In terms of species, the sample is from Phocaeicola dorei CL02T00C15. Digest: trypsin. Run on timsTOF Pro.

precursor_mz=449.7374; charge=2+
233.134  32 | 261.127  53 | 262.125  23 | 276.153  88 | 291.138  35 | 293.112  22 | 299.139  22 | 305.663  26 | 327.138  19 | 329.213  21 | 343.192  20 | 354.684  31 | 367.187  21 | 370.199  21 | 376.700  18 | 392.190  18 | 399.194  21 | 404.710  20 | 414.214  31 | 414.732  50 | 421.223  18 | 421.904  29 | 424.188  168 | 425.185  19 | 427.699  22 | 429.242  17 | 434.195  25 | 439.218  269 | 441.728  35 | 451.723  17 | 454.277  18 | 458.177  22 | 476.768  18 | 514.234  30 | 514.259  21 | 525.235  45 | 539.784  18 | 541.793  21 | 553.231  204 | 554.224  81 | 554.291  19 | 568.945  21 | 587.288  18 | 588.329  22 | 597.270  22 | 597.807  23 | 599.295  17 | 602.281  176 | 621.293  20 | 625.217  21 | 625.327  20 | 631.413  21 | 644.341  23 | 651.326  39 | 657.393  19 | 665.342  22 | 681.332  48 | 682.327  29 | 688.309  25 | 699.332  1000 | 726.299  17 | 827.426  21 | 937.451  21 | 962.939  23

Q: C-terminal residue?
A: Lysine [K].

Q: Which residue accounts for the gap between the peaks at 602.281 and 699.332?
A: A difference of 97.051 is observed; it matches proline (P), residue mass 97.053.

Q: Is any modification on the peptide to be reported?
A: None to report.

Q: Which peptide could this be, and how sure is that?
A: AKPYYEK (0.98)

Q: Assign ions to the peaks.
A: 276.153 y2, 293.112 int. YE, 414.214 y6++, 424.188 int. PYY, 439.218 y3, 553.231 int. PYYE, 602.281 y4, 681.332 y5-H2O, 699.332 y5, 827.426 y6

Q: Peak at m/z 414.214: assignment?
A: The ion y6++ gives the peak at m/z 414.214; it corresponds to the last 6 residues (KPYYEK), charge 2+.